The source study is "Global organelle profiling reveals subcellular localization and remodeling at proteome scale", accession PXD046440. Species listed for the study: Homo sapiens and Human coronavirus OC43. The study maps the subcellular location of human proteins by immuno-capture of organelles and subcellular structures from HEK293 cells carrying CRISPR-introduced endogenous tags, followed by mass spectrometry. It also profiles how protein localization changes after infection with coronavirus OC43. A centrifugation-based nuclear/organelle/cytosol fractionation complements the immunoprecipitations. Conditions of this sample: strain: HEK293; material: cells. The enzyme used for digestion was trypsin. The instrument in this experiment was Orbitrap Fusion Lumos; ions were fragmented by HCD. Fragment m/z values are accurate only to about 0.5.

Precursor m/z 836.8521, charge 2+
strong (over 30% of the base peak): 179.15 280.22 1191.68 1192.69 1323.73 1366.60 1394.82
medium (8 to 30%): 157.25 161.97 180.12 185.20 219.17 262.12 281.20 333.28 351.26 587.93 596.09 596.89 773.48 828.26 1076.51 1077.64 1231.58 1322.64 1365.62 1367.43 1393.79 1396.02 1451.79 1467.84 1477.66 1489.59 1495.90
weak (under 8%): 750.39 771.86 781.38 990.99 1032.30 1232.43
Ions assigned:
| m/z | ion |
|---|---|
| 179.15 | y1 |
| 280.22 | y2 |
| 351.26 | y3 |
| 1231.58 | y10 |
| 185.20 | b2 |
| 1076.51 | b9 |
| 1191.68 | b10 |
| 1322.64 | b11 |
| 1393.79 | b12 |
| 262.12 | y2-H2O |
| 333.28 | y3-H2O |
| 781.38 | b7-NH3 |
| 1477.66 | b13-NH3 |
| 157.25 | a2 |
| 1365.62 | a12 |
| 828.26 | prec-H2O²⁺ |
| 1077.64 | b9 13C |
| 1232.43 | y10 13C |
Plausible peptides:
1. LAEQAERYDDMATC(+57.02) (almost certain, 99%)
Mods: carbamidomethylation on C14 | Theoretical neutral mass: 1671.6869 Da | Cleavages seen: 7 of 13 | Protein: 14-3-3 protein theta (YWHAQ, P27348) | Organism: Homo sapiens | Order not shown by the fragments: L1-A2, E3-Q4, A5-D9